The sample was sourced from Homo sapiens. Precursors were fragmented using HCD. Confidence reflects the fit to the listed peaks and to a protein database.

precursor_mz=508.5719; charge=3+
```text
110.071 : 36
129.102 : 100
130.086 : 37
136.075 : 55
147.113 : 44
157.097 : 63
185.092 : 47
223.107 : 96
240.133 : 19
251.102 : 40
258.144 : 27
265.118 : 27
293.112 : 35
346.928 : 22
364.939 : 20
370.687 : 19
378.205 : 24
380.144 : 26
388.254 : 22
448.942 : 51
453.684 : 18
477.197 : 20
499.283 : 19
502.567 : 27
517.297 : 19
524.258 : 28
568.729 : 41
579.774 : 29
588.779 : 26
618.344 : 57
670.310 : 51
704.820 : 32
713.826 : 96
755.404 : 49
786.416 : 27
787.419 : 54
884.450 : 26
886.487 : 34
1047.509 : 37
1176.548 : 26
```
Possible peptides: {"PSYEYEHTELQK": "confident, 99%"}
Chemical formula: C68H98N16O24
Calculated monoisotopic mass: 1522.6940 Da
Explained intensity: 84%
Residues whose order the peaks leave open: L10-Q11
Explained peaks: 110.071: immonium H | 129.102: y1-H2O | 130.086: y1-NH3 | 136.075: immonium Y | 147.113: y1 | 157.097: a2 | 185.092: b2 | 223.107: int. SY-CO | 251.102: int. SY | 258.144: y2-NH3 | 265.118: int. YE-CO | 293.112: int. YE | 378.205: y6^2 | 380.144: int. SYE | 388.254: y3 | 453.684: b7^2 | 477.197: b4 | 499.283: y4-H2O | 502.567: prec-H2O^3 | 517.297: y4 | 524.258: y8^2 | 568.729: b9^2 | 579.774: y9-H2O^2 | 588.779: y9^2 | 618.344: y5 | 670.310: y10^2 | 704.820: y11-H2O^2 | 713.826: y11^2 | 755.404: y6 | 884.450: y7 | 1047.509: y8 | 1176.548: y9